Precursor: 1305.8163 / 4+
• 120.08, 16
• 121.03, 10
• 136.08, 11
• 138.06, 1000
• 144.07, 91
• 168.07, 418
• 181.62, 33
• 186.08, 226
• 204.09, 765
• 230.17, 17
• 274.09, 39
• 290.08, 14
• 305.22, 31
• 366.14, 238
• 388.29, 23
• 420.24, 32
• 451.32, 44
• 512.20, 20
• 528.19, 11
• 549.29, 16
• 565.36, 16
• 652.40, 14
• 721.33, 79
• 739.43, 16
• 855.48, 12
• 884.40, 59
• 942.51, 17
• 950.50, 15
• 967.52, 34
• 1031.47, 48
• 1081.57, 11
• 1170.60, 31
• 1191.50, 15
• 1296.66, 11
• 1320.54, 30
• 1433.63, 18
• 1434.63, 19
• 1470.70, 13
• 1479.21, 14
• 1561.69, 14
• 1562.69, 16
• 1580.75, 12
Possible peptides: no confident match
Neutral mass: 5219.236 Da

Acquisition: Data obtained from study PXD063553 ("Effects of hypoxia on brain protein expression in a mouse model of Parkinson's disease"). The sample analysed here came from Mus musculus. Sample conditions: strain: C57BL/6J; material: substantia nigra; extract: phosphopeptide enrichment (Fe-NTA); method: TMTpro multiplex, Orbitrap LC-MS/MS; mixed conditions: alpha-synuclein monomer or preformed fibril injection, normoxia (21% oxygen) or hypoxia (11% oxygen). Peptides were generated by digestion with trypsin. Ion dissociation was performed by HCD.